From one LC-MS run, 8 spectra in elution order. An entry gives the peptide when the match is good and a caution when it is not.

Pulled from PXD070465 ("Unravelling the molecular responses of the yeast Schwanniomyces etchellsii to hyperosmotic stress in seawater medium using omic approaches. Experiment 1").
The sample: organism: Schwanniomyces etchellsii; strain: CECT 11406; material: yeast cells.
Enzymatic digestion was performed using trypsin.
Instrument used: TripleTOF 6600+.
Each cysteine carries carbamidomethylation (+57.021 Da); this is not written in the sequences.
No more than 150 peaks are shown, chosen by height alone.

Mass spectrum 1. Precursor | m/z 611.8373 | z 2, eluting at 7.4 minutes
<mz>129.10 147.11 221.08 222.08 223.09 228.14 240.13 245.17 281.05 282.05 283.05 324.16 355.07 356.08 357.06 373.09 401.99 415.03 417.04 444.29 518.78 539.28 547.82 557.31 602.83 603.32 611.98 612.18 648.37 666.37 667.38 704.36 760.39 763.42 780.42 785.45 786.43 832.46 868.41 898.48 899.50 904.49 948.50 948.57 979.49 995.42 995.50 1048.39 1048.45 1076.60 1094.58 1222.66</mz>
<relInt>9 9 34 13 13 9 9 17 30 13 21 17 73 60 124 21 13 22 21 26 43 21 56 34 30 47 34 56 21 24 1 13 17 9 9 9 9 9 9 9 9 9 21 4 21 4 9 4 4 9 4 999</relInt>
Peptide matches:
  ARYKFPGQQK	60%
Annotated peaks: 129.10 = y1-H2O | 147.11 = y1 | 557.31 = y5 | 602.83 = prec-H2O^2 | 603.32 = prec-NH3^2 | 648.37 = b5-H2O | 666.37 = b5 | 667.38 = b5 M+1 | 763.42 = b6 | 832.46 = y7 | 948.50 = b8 | 1222.66 = prec

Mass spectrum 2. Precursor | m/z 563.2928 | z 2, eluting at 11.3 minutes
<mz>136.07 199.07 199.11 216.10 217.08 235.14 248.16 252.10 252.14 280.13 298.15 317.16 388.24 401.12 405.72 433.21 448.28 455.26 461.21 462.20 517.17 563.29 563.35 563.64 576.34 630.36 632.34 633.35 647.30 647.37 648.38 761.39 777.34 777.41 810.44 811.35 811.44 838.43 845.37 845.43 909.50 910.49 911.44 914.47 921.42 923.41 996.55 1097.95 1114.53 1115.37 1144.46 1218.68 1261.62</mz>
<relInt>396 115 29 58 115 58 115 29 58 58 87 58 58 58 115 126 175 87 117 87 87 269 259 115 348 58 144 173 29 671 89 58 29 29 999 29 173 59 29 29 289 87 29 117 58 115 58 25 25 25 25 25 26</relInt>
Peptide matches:
  ESVYAQSITK	75%
  ESVYAQSLTK	20%
I/L variants: identical fragment masses.
Annotated peaks (top candidate): 136.07 = Imm-Y | 199.07 = b2-H2O | 217.08 = b2 | 248.16 = y2 | 405.72 = y7^2 | 448.28 = y4 | 455.26 = y8^2 | 461.21 = b4-H2O | 576.34 = y5 | 630.36 = y6-NH3 | 647.37 = y6 | 648.38 = y6 M+1 | 810.44 = y7 | 811.44 = y7 M+1 | 909.50 = y8 | 996.55 = y9

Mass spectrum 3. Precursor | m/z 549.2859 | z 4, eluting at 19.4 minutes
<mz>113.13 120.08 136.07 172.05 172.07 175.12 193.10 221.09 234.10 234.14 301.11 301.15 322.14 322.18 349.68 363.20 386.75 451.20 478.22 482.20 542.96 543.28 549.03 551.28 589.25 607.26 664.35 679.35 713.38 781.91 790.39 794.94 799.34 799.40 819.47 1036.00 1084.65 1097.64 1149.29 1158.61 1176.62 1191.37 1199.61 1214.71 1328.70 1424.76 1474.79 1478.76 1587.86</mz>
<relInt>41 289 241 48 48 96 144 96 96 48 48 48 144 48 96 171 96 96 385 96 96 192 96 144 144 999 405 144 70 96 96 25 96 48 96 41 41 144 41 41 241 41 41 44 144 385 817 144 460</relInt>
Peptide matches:
  TGSRGGVTQVRVEFLEDTSR	90%
Annotated peaks: 175.12 = y1 | 193.10 = b4-NH3^2 | 349.68 = b8-H2O^2 | 363.20 = y3 | 478.22 = y4 | 589.25 = y5-H2O | 607.26 = y5 | 664.35 = b13^2 | 679.35 = y18^3 | 790.39 = y13^2 | 1474.79 = b14 | 1478.76 = y12 | 1587.86 = b15

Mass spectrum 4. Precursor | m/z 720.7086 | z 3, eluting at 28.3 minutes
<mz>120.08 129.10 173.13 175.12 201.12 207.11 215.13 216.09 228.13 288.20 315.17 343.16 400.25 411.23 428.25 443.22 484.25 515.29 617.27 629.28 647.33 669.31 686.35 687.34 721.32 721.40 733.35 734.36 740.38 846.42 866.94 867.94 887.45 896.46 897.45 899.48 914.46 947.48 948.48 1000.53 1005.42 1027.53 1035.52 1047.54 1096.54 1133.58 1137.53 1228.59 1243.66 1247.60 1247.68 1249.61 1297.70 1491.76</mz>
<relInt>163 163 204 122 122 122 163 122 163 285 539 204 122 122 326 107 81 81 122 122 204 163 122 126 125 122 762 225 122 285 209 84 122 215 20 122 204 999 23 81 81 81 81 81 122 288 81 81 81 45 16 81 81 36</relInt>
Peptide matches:
  SLNLPTNSSISVTLSQDDLR	99%
Annotated peaks: 173.13 = a2 | 175.12 = y1 | 201.12 = b2 | 288.20 = y2 | 315.17 = b3 | 400.25 = a4 | 428.25 = b4 | 629.28 = y5-NH3 | 733.35 = y6 | 734.36 = y6 M+1 | 846.42 = y7 | 866.94 = y16^2 | 896.46 = b9-H2O | 914.46 = b9 | 947.48 = y8 | 948.48 = y8 M+1 | 1027.53 = b10 | 1133.58 = y10

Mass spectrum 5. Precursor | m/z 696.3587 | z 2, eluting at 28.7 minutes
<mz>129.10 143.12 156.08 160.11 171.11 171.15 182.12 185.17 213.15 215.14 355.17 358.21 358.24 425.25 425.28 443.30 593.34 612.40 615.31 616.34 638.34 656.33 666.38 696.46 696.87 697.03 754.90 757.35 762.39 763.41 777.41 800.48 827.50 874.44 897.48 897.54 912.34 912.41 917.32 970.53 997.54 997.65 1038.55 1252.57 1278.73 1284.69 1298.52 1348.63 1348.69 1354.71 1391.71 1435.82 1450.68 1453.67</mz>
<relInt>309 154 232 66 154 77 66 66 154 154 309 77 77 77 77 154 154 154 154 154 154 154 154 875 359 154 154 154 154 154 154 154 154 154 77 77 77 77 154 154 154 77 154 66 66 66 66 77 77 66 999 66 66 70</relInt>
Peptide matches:
  SIDKWFFIAGAH	90%
Annotated peaks: 156.08 = y1 | 615.31 = y6 | 762.39 = y7 | 777.41 = b6 | 1391.71 = prec

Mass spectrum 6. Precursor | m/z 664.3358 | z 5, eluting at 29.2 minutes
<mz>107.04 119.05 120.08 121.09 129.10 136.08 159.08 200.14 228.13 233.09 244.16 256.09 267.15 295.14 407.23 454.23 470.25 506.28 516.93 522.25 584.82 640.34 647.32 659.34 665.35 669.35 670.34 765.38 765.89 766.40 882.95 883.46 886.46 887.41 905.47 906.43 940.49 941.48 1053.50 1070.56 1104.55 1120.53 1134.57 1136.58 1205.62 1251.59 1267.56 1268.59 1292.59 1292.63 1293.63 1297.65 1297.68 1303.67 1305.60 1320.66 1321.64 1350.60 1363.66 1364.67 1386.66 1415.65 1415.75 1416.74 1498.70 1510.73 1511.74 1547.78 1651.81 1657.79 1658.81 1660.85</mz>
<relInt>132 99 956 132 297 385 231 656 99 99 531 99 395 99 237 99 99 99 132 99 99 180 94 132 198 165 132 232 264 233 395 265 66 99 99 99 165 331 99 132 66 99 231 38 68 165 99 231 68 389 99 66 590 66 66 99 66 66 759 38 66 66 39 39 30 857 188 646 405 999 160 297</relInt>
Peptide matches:
  NIKKPSQVDASEYSIFFASAGHGTLFDYPK	90%
Annotated peaks: 120.08 = Imm-F | 121.09 = Imm-F M+1 | 129.10 = y1-H2O | 136.08 = Imm-Y | 200.14 = a2 | 228.13 = b2 | 244.16 = y2 | 267.15 = int. FF-CO | 295.14 = int. FF | 407.23 = y3 | 522.25 = y4 | 584.82 = b11^2 | 640.34 = b12-H2O^2 | 765.38 = y6-NH3 | 765.89 = b14-NH3^2 | 940.49 = y8 | 1134.57 = y10 | 1205.62 = y11 | 1292.63 = y12 | 1293.63 = y12 M+1 | 1297.68 = b12 | 1363.66 = y13 | 1364.67 = y13 M+1 | 1510.73 = y14 | 1511.74 = y14 M+1 | 1547.78 = b14 | 1657.79 = y15 | 1658.81 = y15 M+1 | 1660.85 = b15

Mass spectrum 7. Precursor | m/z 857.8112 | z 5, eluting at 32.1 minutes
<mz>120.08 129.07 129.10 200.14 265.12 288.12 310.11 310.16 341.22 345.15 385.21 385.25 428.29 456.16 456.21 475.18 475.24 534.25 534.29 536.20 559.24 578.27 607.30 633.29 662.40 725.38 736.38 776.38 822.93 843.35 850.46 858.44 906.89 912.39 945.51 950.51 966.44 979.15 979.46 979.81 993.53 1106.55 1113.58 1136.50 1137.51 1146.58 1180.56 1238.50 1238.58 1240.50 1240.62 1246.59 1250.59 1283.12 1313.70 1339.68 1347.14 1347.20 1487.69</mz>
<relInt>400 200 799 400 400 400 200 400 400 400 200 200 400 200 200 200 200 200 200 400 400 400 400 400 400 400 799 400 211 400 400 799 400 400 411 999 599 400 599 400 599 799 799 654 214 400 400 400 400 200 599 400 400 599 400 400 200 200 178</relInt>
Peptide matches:
  MGQFLEMEIGITGGEEDGVNNEHVQKESLYTLPETVYK	60%
Annotated peaks: 120.08 = Imm-F | 736.38 = y6 | 950.51 = y8 | 979.15 = y26^3 | 1113.58 = y9 | 1136.50 = b10 | 1146.58 = y19^2 | 1313.70 = y11

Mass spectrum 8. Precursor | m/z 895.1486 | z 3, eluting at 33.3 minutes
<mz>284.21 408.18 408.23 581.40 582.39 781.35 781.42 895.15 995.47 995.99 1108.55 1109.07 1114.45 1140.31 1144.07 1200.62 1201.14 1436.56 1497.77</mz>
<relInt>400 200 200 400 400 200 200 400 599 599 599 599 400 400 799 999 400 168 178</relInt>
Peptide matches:
  LGILALLDEESRLPSGNDKSWIEK	60%
Annotated peaks: 581.40 = b6 | 995.47 = y17^2 | 1108.55 = y19^2 | 1144.07 = y20^2 | 1200.62 = y21^2